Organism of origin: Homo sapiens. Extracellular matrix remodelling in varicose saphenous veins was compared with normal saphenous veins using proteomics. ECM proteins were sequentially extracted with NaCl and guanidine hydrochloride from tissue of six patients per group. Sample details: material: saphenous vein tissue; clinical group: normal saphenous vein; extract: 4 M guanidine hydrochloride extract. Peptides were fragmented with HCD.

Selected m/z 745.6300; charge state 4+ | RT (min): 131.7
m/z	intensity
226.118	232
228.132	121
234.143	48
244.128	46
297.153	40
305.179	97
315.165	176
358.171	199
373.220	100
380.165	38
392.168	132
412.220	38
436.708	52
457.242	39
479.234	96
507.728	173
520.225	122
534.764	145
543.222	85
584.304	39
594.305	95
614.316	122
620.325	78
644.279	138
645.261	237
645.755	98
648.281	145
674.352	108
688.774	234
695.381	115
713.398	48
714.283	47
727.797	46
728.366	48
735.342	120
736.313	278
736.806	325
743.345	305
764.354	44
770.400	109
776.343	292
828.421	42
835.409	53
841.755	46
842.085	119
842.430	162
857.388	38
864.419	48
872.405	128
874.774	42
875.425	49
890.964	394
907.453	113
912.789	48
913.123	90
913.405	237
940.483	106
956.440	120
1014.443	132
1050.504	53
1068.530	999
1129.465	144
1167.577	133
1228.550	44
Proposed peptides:
  (carb)-SLNVTYGGHQVPGSPFKVPVHDVTDASK (firm, 99%)
Elemental formula: C132H203N37O42
Monoisotopic mass: 2978.4886 Da
Observed mass: 2978.491 Da
Order not shown by the fragments: S1-L2, T5-G8, H9-Q10, G13-S14, P15-K17, P19-V20, V23-D25, S27-K28
Peak identities:
226.118	232	b2-H2O
228.132	121	LN internal
234.143	48	y2
244.128	46	b2
297.153	40	NVT-H2O internal
305.179	97	y3
315.165	176	NVT internal
358.171	199	b3
373.220	100	PFK internal
380.165	38	GGHQ internal
392.168	132	none
412.220	38	none
436.708	52	y8^2+
457.242	39	b4
479.234	96	none
507.728	173	none
520.225	122	none
534.764	145	y10^2+
543.222	85	none
584.304	39	y11^2+
594.305	95	y17^3+
614.316	122	none
620.325	78	y6
644.279	138	none
645.261	237	none
645.755	98	none
648.281	145	none
674.352	108	none
688.774	234	none
695.381	115	none
713.398	48	none
714.283	47	none
727.797	46	none
728.366	48	none
735.342	120	y7
736.313	278	none
736.806	325	none
743.345	305	none
764.354	44	none
770.400	109	y14^2+
776.343	292	none
828.421	42	none
835.409	53	b8
841.755	46	y24^3+
842.085	119	y24^3+ iso1
842.430	162	y16^2+
857.388	38	none
864.419	48	none
872.405	128	y8
874.774	42	y25^3+
875.425	49	none
890.964	394	y17^2+
907.453	113	none
912.789	48	y26^3+
913.123	90	y26^3+ iso1
913.405	237	none
940.483	106	y18^2+
956.440	120	none
1014.443	132	none
1050.504	53	y10-H2O
1068.530	999	y10
1129.465	144	none
1167.577	133	y11
1228.550	44	none